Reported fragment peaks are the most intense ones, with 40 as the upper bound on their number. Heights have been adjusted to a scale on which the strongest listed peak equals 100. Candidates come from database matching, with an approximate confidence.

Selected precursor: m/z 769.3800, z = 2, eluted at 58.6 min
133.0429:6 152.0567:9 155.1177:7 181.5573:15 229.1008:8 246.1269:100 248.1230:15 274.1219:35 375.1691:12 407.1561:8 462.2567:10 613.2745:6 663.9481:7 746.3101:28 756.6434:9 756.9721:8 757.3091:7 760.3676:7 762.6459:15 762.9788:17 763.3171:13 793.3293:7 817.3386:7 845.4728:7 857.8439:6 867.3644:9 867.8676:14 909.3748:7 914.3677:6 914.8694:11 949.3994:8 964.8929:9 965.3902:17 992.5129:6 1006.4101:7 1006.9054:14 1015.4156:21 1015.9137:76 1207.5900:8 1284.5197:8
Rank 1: GTTASQM[+15.9949]AQALSLDK
ID confidence: fairly high
Also possible: n/a
PTMs: oxidation on M7
Chemical formula: C62H108N18O25S
Cleavages seen: 4 of 14
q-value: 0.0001
Precursor neutral mass: 1536.745 Da
Residues whose order the peaks leave open: G1-A4, S5-Q6, A8-L11, S12-K15
Explained peaks: 462.2567 [y4] | 845.4728 [y8] | 992.5129 [y9] | 1207.5900 [y11] | 746.3101 [b8-H2O] | 760.3676 [prec-H2O²⁺]

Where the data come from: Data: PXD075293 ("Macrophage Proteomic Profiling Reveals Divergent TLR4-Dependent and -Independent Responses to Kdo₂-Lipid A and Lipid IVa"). This one is from Mus musculus. Recorded for this sample: strain: immortalized bone-marrow-derived macrophages (iBMDM); material: cells; genotype: wild type; treatment: Pam3CSK4 priming then transfected Kdo2-lipid A (double stimulation); time: 6 h priming then 24 h transfection. Enzyme used for proteolysis: trypsin. Fragmentation was carried out by HCD, with LTQ Orbitrap Elite as the instrument.